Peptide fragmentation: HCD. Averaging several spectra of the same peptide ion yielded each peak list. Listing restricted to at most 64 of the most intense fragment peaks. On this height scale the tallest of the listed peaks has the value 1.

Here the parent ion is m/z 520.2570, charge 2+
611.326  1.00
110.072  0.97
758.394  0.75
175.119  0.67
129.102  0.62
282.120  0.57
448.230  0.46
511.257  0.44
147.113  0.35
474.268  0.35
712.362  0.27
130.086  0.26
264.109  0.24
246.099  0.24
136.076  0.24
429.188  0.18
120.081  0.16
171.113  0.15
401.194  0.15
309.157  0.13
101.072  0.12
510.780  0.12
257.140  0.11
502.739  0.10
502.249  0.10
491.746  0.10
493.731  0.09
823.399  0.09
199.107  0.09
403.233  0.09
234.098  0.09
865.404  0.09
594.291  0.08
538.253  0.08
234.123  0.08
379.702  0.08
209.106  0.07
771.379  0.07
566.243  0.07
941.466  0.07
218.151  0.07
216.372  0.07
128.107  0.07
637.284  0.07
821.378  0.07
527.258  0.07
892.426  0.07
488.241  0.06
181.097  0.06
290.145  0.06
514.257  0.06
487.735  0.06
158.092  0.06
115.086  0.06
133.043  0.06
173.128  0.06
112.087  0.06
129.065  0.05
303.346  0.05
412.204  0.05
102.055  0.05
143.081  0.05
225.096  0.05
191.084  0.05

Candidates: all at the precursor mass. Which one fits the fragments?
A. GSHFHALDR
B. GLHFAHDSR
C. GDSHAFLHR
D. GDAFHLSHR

A, that is, GSHFHALDR.

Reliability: firm, 99%
Assigned peaks: 175.12 = y1, 290.15 = y2, 403.23 = y3, 474.27 = y4, 611.33 = y5, 758.39 = y6, 379.70 = y6²⁺, 448.23 = y7²⁺, 491.75 = y8²⁺, 282.12 = b3, 429.19 = b4, 566.24 = b5, 637.28 = b6, 865.40 = b8, 158.09 = y1-NH3, 264.11 = b3-H2O, 401.19 = a4, 538.25 = a5, 511.26 = parent-H2O²⁺, 209.11 = internal HA, 225.10 = internal SH, 110.07 = H immonium, 112.09 = R-NH3 immonium, 120.08 = F immonium